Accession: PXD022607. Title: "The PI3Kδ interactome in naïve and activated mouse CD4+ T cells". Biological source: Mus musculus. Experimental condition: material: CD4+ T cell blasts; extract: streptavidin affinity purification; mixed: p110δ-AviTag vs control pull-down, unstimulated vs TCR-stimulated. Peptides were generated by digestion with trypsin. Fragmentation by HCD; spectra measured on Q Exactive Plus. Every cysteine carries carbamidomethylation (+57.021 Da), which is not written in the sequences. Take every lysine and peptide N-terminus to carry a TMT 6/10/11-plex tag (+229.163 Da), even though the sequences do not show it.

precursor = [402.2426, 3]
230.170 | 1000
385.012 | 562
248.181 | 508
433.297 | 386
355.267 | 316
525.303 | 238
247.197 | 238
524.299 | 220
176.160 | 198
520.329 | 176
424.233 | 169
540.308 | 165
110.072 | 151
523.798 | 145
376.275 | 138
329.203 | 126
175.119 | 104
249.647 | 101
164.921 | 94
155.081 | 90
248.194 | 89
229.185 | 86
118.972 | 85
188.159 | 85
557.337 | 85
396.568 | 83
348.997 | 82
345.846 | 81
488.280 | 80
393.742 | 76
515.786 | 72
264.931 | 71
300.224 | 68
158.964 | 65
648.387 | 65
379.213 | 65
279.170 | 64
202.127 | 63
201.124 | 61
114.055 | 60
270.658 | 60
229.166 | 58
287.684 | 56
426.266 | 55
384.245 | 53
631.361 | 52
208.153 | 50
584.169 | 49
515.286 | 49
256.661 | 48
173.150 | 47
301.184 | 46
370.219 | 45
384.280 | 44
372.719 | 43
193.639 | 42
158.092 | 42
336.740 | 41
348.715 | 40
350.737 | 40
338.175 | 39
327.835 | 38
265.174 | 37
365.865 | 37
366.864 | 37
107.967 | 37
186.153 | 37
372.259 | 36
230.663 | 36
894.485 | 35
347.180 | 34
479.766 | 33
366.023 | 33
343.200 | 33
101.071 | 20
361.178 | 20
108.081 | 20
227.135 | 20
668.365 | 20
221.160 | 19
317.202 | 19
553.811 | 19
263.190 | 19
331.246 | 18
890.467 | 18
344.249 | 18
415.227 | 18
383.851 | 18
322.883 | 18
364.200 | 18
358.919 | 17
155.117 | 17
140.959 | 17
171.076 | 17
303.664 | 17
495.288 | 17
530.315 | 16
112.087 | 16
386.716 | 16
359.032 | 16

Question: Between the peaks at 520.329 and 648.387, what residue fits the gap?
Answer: Here the gap is 128.058, a match for glutamine (Q) with its residue mass of 128.059.

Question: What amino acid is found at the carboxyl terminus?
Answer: K (lysine).

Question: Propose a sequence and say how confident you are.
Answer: RGNQSGK
Chance of being right: 99%
Close rivals: nothing close

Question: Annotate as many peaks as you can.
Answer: 101.071 [imm Q] | 112.087 [imm R-NH3] | 193.639 [b1(2+)] | 230.170 [tag ion] | 270.658 [b3-NH3(2+)] | 279.170 [b3(2+)] | 343.200 [b4(2+)] | 376.275 [y1] | 386.716 [b5(2+)] | 396.568 [prec-NH3(3+)] | 415.227 [b6(2+)] | 426.266 [b2-NH3] | 433.297 [y2] | 520.329 [y3] | 540.308 [b3-NH3] | 557.337 [b3] | 631.361 [y4-NH3] | 648.387 [y4] | 668.365 [b4-NH3]

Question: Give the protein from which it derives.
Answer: rRNA 2'-O-methyltransferase fibrillarin (Fbl, P35550), residues 84 to 90.